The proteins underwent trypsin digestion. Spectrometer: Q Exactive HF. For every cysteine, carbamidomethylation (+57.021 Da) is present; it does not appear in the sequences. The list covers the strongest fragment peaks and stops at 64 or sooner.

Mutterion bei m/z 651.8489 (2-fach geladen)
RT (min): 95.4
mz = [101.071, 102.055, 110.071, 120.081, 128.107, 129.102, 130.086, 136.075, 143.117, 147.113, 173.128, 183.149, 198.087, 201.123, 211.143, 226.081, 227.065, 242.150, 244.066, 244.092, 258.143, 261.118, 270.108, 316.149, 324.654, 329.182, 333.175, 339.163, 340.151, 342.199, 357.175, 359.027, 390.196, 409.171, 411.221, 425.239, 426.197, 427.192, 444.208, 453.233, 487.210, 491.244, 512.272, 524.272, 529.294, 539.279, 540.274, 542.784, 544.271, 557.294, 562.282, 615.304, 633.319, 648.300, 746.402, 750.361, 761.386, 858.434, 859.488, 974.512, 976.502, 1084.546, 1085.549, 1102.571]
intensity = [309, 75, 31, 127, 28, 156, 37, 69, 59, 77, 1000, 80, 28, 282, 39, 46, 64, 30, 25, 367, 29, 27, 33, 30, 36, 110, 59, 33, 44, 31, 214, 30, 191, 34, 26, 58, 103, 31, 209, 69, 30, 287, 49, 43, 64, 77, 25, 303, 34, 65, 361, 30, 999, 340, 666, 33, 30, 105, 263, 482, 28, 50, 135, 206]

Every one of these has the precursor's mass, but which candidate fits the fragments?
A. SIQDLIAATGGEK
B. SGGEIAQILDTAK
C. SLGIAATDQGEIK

Option A: SIQDLIAATGGEK. Matching the b and y ions to the spectrum gives 14 for A, 4 for B and 4 for C.

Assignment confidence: very strong
Interpreted peaks:
147.113 → y1
333.175 → y3
390.196 → y4
491.244 → y5
562.282 → y6
633.319 → y7
746.402 → y8
859.488 → y9
974.512 → y10
1102.571 → y11
201.123 → b2
329.182 → b3
444.208 → b4
557.294 → b5
129.102 → y1-H2O
130.086 → y1-NH3
258.143 → y2-H2O
316.149 → y3-NH3
544.271 → y6-H2O
615.304 → y7-H2O
1085.549 → y11-NH3
542.784 → y11-H2O(2+)
426.197 → b4-H2O
539.279 → b5-H2O
173.128 → a2
529.294 → a5
242.150 → int(IQ)
244.092 → int(QD)
342.199 → int(DLI)
357.175 → int(IQD)
101.071 → imm Q
102.055 → imm E
Probably co-isolated: TDKYIEFEAPLPGDMTK/3 at m/z 652.32, with y6 648.300, b6 750.361, y7 761.386, y8 858.434